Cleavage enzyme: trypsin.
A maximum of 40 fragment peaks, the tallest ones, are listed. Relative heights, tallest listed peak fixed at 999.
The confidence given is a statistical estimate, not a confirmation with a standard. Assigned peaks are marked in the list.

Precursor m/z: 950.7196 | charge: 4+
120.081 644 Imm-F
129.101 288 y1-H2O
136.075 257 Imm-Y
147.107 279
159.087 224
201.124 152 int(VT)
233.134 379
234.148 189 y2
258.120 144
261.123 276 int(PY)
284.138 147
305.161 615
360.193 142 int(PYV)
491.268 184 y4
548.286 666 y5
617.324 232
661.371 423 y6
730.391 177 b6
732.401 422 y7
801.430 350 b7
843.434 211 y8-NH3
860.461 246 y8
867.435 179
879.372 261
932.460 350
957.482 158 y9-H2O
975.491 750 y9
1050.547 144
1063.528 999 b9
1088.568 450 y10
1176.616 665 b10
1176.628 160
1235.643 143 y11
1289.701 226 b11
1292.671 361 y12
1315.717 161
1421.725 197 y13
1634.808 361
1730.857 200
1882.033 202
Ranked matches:
1) IPIGYWAFDLLDDDPYVTGVQEGFLDQAIGWASK (prob. 0.90)
Formula: C179H255N39O53 | Precursor mass error: +0.9 ppm | Explained intensity: 68% | Bond coverage: 16 of 33 | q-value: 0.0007 | Observed mass: 3798.849 Da | Residues whose order the peaks leave open: I1-W6, F8-D9, D12-Q21, W31-A32, S33-K34